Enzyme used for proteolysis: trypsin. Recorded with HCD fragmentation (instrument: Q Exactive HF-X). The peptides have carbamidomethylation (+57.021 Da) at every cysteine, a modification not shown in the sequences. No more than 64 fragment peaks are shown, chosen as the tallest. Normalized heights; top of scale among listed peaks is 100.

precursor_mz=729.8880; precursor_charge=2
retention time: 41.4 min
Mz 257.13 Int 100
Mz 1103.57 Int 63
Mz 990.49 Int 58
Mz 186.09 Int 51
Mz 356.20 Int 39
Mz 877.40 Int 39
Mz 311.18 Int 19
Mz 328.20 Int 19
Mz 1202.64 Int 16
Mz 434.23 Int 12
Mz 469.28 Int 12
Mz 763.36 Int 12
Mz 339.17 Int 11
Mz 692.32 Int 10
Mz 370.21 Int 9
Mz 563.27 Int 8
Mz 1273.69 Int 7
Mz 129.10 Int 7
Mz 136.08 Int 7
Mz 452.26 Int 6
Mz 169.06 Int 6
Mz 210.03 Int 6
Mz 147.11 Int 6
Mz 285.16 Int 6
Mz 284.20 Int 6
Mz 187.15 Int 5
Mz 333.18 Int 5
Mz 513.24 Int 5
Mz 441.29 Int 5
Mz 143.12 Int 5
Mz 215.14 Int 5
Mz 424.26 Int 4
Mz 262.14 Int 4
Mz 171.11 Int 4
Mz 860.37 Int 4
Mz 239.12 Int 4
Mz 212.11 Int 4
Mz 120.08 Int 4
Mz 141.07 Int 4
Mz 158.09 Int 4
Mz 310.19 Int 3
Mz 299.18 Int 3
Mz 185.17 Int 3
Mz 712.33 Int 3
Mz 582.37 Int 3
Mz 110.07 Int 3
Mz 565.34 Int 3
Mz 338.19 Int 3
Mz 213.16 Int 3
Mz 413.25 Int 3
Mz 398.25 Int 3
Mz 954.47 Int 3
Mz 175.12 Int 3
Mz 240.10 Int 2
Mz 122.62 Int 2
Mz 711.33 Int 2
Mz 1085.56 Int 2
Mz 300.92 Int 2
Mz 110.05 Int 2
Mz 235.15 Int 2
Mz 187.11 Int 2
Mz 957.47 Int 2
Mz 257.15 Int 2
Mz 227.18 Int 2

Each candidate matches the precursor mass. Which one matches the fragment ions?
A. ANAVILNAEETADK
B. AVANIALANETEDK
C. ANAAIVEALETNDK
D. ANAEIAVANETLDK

A, namely ANAVILNAEETADK.

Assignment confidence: 0.98
Ions assigned: 257.13 (b3+), 1103.57 (y10+), 990.49 (y9+), 186.09 (b2+), 356.20 (b4+), 877.40 (y8+), 328.20 (a4+), 1202.64 (y11+), 434.23 (y4+), 469.28 (b5+), 763.36 (y7+), 339.17 (b4-NH3+), 692.32 (y6+), 563.27 (y5+), 1273.69 (y12+), 129.10 (y1-H2O+), 452.26 (b5-NH3+), 169.06 (b2-NH3+), 147.11 (y1+), 285.16 (internal-NAV), 284.20 (internal-AVI), 333.18 (y3+), 441.29 (a5+), 143.12 (internal-AV-CO), 262.14 (y2+), 171.11 (internal-AV), 860.37 (y8-NH3+), 239.12 (b3-H2O+), 158.09 (a2+), 299.18 (internal-LNA), 185.17 (internal-VI-CO), 582.37 (b6+), 565.34 (b6-NH3+), 338.19 (b4-H2O+), 213.16 (internal-VI), 398.25 (internal-NAVI), 240.10 (b3-NH3+), 1085.56 (y10-H2O+), 227.18 (internal-IL)